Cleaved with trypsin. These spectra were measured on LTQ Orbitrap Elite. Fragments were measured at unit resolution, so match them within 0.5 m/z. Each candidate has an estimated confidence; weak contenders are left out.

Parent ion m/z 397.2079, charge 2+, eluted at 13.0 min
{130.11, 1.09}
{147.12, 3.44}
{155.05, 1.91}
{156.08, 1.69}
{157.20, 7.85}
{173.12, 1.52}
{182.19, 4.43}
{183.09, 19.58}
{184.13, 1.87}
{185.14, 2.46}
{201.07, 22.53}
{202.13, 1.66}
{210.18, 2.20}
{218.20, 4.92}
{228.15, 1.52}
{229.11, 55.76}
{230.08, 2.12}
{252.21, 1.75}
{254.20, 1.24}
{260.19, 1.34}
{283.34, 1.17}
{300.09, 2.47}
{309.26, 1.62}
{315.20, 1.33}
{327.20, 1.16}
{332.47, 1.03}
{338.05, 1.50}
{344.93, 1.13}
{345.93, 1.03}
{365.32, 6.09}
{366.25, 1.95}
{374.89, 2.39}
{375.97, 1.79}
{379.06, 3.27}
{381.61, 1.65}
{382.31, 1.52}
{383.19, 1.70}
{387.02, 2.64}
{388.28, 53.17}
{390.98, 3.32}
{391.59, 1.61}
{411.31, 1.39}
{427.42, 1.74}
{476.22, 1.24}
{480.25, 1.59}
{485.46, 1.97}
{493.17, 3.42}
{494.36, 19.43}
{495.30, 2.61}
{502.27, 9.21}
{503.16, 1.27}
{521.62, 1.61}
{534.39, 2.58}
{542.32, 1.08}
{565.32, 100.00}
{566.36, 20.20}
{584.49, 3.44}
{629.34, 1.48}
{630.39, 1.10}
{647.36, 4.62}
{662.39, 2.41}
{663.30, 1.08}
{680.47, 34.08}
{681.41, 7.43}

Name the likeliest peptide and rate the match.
{"LDAEFAK": "99%"}

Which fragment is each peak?
565.32 → y5
229.11 → b2
388.28 → precursor-H2O^2
680.47 → y6
201.07 → a2 or y2-NH3
566.36 → y5 M+1
494.36 → y4
681.41 → y6 M+1
365.32 → y3
218.20 → y2
647.36 → b6
147.12 → y1
495.30 → y4 M+1
300.09 → b3
662.39 → y6-H2O
366.25 → y3 M+1
663.30 → y6-H2O M+1

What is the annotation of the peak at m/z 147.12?
The peak at m/z 147.12 belongs to y1, i.e. the last residue (K), charge 1+.

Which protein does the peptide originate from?
Kinetoplastid membrane protein 11 (KMP-11/1, P69300), residues 15 to 21.